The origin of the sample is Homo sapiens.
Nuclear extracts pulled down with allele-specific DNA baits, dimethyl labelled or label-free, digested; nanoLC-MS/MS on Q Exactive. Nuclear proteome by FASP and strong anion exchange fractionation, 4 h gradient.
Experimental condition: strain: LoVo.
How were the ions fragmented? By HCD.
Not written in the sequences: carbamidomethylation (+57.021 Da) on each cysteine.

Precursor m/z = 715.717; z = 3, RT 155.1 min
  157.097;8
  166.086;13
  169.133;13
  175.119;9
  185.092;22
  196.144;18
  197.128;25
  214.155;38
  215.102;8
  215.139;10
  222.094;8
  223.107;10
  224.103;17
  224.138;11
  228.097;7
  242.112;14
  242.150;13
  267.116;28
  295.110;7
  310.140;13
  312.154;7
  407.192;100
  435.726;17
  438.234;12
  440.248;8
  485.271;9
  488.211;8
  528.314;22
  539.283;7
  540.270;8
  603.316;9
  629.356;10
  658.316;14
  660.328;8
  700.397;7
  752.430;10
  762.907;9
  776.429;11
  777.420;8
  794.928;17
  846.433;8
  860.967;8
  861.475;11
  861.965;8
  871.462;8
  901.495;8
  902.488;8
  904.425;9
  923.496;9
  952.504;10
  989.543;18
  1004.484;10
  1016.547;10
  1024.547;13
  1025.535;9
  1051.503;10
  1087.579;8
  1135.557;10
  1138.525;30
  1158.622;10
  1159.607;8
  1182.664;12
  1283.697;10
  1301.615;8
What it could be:
  QIVDTPPHVAAGLKDPVPSGF	99%
Formula: C98H153N25O29 | Calculated mass: 2144.1266 Da | Share of listed intensity explained: 56% | Bonds covered: 12 of 20 | Neutral mass: 2144.129 Da | Order taken from the database: Q1-I2, V3-T5, P6-H8, G12-L13, K14-D15, P16-V17
What each peak is: y1 (166.086); y2 (223.107); y3 (310.140); y4 (407.192); y6 (603.316); y8 (846.433); y10 (1016.547); y11 (1087.579); y12 (1158.622); y13²⁺ (629.356); y16²⁺ (794.928); y19²⁺ (952.504); b2 (242.150); b2-H2O (224.138); b4-H2O (438.234); b5-H2O (539.283); b5-NH3 (540.270); b8-H2O²⁺ (435.726); b15-H2O²⁺ (762.907); b17-H2O²⁺ (860.967); b17-NH3²⁺ (861.475); a2 (214.155); internal PS-CO (157.097); internal PV-CO (169.133); internal PS (185.092); internal PV (197.128); internal VD (215.102); internal PSG-H2O (224.103); internal PSG (242.112); internal DPV (312.154); internal KDPV (440.248)